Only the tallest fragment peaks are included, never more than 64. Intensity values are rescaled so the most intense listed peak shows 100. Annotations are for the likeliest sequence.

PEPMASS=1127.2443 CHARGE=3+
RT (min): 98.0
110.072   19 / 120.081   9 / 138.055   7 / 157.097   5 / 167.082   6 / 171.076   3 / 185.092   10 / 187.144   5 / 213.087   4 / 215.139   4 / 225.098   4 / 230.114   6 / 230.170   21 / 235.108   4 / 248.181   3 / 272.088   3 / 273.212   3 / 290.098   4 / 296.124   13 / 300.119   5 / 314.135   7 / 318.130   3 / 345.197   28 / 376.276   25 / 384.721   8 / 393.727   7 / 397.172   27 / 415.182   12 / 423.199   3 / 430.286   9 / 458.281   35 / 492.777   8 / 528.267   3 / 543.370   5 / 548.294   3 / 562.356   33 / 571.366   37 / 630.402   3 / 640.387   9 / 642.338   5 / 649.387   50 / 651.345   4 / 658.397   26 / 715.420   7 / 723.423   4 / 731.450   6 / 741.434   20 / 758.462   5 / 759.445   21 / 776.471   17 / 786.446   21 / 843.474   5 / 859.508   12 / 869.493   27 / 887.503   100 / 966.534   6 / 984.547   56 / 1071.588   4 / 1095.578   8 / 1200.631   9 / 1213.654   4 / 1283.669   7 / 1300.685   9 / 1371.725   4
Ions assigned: 376.276 y1; 562.356 y2; 649.387 y3; 786.446 y4; 393.727 y4²⁺; 492.777 y6²⁺; 1213.654 y8; 1300.685 y9; 1371.725 y10; 345.197 b1; 458.281 b2; 571.366 b3; 658.397 b4; 759.445 b5; 887.503 b6; 1071.588 b8; 1200.631 b9; 384.721 y4-H2O²⁺; 1095.578 y7-NH3; 548.294 y7-NH3²⁺; 642.338 y9-NH3²⁺; 640.387 b4-H2O; 741.434 b5-H2O; 869.493 b6-H2O; 1283.669 b10-H2O; 430.286 a2; 543.370 a3; 630.402 a4; 731.450 a5; 859.508 a6; 157.097 internal-PS-CO; 167.082 internal-PS-H2O; 185.092 internal-PS; 187.144 internal-TL-CO; 215.139 internal-TL; 225.098 internal-HS; 230.114 internal-TQ; 235.108 internal-SF; 272.088 internal-SSD-H2O; 290.098 internal-SSD; 296.124 internal-PSE-H2O; 300.119 internal-SET-H2O; 314.135 internal-PSE; 318.130 internal-SET; 415.182 internal-PSET; 423.199 internal-PTHS; 528.267 internal-PSETL; 110.072 immonium H; 120.081 immonium F; 230.170 cleaved tag
Top candidate: [TMT6plex]-DLLSTQPSETLASSDSFASTQPTHSWK[TMT6plex], almost certain
Modifications: a TMT 6/10/11-plex tag on the N-terminus and a TMT 6/10/11-plex tag on K27
Mass error: +3.7 ppm
Backbone bonds with an ion: 16 of 26
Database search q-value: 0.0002
Organism: Homo sapiens
Order not fixed by the main ion series: P7-S8, T10-F17, T20-Q21, P22-T23

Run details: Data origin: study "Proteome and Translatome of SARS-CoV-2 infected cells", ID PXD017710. The sample comes from Homo sapiens. Sample conditions: run type: fraction series; material: cells; fraction: 5. The digestion used trypsin. Fragmentation: HCD; instrument: Q Exactive HF.